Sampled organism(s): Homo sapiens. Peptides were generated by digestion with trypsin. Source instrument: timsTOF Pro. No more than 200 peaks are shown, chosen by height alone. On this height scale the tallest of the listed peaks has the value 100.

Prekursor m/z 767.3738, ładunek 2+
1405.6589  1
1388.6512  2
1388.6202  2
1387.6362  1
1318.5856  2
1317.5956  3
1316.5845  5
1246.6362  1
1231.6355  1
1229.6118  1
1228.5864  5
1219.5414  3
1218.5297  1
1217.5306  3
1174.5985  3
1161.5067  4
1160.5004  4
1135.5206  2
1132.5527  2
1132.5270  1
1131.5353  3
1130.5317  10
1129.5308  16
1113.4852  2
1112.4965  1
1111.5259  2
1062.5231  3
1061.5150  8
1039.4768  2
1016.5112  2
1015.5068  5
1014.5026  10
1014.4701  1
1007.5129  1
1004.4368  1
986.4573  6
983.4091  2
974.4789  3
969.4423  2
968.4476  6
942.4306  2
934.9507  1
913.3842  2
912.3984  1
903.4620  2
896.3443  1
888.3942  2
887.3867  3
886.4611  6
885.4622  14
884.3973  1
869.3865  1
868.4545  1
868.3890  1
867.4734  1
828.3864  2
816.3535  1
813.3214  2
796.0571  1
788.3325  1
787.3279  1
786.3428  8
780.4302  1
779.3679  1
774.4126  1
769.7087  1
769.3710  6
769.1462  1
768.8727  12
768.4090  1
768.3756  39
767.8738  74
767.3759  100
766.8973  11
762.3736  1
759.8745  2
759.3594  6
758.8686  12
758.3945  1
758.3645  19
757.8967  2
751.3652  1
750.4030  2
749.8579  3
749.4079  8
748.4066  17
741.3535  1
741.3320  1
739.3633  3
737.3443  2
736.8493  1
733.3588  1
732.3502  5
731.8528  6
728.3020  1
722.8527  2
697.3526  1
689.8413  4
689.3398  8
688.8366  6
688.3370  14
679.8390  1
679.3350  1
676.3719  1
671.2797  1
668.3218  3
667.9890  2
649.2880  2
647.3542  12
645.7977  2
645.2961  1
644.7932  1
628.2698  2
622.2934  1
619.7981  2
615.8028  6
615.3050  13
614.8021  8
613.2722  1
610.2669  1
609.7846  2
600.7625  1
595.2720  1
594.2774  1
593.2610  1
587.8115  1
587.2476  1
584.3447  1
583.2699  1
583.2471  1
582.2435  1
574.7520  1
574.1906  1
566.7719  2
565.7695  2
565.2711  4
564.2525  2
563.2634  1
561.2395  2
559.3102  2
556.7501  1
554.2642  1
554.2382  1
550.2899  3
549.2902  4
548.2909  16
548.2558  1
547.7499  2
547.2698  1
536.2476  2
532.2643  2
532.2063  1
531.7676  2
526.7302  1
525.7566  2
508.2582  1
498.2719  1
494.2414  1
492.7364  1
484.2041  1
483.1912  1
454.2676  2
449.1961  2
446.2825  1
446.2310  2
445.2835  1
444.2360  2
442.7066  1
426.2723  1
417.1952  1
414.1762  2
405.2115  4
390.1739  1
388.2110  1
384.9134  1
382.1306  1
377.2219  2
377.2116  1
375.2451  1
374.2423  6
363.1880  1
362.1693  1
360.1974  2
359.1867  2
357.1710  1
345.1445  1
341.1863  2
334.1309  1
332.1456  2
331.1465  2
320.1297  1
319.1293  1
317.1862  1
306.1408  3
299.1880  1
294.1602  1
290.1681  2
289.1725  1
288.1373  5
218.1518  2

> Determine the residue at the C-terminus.
K (lysine).

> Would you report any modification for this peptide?
Yes. Present: propionamide on C10.

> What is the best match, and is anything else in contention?
ASFVDEHTVC(pam)GVAK
Certainty: confident

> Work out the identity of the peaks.
218.1518 (y2) | 288.1373 (b3-H2O) | 306.1408 (b3) | 362.1693 (internal-FVD) | 374.2423 (y4) | 375.2451 (y4 isotope) | 405.2115 (b4) | 548.2909 (y5) | 549.2902 (y5 isotope) | 556.7501 (y10-NH3^2+) | 565.2711 (y10^2+) | 565.7695 (y10^2+ isotope) | 614.8021 (y11^2+) | 647.3542 (y6) | 649.2880 (b6) | 679.3350 (y12-H2O^2+) | 679.8390 (y12-H2O^2+ isotope) | 688.3370 (y12^2+) | 688.8366 (y12^2+ isotope) | 689.3398 (y12^2+ 2nd isotope) | 689.8413 (y12^2+ 3rd isotope) | 722.8527 (y13-H2O^2+) | 731.8528 (y13^2+) | 732.3502 (y13^2+ isotope) | 748.4066 (y7) | 749.4079 (y7 isotope) | 758.3645 (parent-H2O^2+) | 758.8686 (parent-H2O^2+ isotope) | 767.3759 (parent^2+) | 767.8738 (parent^2+ isotope) | 768.3756 (parent^2+ 2nd isotope) | 768.8727 (parent^2+ 3rd isotope) | 786.3428 (b7) | 885.4622 (y8) | 886.4611 (y8 isotope) | 887.3867 (b8) | 888.3942 (b8 isotope) | 968.4476 (b9-H2O) | 969.4423 (b9-H2O isotope) | 986.4573 (b9) | 1014.5026 (y9) | 1015.5068 (y9 isotope) | 1016.5112 (y9 2nd isotope) | 1111.5259 (y10-H2O) | 1112.4965 (y10-NH3) | 1129.5308 (y10) | 1130.5317 (y10 isotope) | 1131.5353 (y10 2nd isotope) | 1160.5004 (b10) | 1161.5067 (b10 isotope) | 1217.5306 (b11) | 1218.5297 (b11 isotope) | 1228.5864 (y11) | 1316.5845 (b12) | 1317.5956 (b12 isotope) | 1387.6362 (b13) | 1388.6512 (b13 isotope)